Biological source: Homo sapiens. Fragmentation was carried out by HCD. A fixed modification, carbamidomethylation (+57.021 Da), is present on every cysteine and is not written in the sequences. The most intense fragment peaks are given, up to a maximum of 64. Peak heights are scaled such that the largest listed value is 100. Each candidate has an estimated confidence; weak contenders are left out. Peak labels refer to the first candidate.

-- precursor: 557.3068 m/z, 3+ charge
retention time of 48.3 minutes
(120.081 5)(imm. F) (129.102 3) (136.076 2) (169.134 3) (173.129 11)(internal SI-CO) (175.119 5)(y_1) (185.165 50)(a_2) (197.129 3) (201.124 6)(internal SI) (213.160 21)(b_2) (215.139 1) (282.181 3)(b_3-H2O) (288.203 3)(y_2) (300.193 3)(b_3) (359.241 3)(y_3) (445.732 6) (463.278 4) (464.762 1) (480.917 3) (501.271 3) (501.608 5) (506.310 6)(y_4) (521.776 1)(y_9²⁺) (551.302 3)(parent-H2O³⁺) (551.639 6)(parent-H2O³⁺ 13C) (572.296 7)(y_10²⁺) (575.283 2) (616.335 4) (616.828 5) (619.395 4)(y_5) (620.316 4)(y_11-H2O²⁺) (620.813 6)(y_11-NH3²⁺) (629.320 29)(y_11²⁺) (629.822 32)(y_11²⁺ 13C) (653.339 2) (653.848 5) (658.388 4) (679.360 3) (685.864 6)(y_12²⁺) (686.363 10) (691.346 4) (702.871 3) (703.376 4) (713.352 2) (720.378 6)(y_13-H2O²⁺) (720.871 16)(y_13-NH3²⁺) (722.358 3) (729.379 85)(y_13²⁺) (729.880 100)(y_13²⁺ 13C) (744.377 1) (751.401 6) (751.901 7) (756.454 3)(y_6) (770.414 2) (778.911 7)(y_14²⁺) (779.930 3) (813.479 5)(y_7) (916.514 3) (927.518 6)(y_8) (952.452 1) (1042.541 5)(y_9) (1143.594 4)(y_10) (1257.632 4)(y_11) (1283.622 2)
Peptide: LVSINTDNGHLFALR
Reliability: 99%
Modified residues: none
Elemental formula: C74H120N22O22
Precursor neutral mass: 1668.899 Da
Stretches of unproven order: none